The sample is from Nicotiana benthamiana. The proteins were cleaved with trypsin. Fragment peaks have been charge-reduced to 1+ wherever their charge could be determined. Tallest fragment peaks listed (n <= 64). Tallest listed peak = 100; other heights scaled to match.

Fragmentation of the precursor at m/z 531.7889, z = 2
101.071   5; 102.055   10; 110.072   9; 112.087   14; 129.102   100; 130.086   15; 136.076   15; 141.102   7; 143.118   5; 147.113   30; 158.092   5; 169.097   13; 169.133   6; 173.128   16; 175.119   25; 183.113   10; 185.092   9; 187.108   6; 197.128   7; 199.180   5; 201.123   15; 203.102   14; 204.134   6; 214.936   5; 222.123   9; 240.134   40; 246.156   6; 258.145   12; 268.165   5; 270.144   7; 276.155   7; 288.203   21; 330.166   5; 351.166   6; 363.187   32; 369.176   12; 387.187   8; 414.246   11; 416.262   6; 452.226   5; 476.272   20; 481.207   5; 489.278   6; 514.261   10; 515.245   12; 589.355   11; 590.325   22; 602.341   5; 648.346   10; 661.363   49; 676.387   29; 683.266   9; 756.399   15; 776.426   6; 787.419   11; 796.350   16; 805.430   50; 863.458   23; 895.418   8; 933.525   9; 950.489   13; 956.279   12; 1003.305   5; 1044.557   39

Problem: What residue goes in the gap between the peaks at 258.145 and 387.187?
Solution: The peaks are 129.042 apart, matching glutamate (E) with residue mass 129.043.

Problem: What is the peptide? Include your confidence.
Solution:
1. EKESLLSEK: 99%

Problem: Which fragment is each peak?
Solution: {"y1": 147.113, "y2": 276.155, "y3": 363.187, "y4": 476.272, "y5": 589.355, "y6": 676.387, "y7": 805.430, "y8": 933.525, "b2": 258.145, "b3": 387.187, "b7": 787.419, "y1-H2O": 129.102, "y1-NH3": 130.086, "b2-H2O": 240.134, "b3-H2O": 369.176, "a1": 102.055, "int ESL": 330.166}

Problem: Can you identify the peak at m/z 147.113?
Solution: m/z 147.113 is labelled y1, which refers to the last residue (K), charge 1+.

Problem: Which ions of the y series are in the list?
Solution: y1, y2, y3, y4, y5, y6, y7 and y8.

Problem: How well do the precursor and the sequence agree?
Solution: A theoretical m/z of 531.7875 puts the error at +2.6 ppm.

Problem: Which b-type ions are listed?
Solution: b2, b3 and b7.